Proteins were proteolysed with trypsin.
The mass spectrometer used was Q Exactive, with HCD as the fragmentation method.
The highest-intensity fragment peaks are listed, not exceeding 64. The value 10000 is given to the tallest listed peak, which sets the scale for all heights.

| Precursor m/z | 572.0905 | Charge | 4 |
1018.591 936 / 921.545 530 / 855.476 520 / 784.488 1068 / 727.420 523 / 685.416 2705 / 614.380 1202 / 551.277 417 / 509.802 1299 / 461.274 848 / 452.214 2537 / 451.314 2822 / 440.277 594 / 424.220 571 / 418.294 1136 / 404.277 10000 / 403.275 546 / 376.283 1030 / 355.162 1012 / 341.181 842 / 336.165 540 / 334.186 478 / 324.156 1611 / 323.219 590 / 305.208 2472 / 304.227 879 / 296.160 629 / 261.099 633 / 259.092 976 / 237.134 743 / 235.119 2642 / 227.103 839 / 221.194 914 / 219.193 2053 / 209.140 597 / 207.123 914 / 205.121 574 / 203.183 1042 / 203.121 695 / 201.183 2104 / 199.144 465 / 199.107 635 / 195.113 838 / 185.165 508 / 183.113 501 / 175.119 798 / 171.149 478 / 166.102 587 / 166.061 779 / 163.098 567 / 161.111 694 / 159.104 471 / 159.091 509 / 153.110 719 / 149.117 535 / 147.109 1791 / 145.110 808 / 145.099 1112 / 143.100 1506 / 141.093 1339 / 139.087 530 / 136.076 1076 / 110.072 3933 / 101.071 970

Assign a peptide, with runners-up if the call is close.
[iTRAQ8plex]-VPPEQVVITPHVAYK[iTRAQ8plex]
How sure: high

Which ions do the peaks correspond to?
101.071 = imm(Q), 110.072 = imm(H), 136.076 = imm(Y), 324.156 = internal PPE, 334.186 = internal PHV, 336.165 = internal TPH, 355.162 = internal PEQ, 376.283 = a1, 404.277 = b1, 451.314 = y1, 452.214 = internal PPEQ, 461.274 = y5++, 509.802 = y6++, 551.277 = internal PPEQV, 614.380 = y2, 685.416 = y3, 727.420 = b4, 784.488 = y4, 855.476 = b5, 921.545 = y5, 1018.591 = y6

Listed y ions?
y1, y2, y3, y4, y5 and y6.

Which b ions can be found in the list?
b1, b4 and b5.

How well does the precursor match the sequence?
Taking 572.0924 as the calculated m/z, the error equals -3.3 ppm.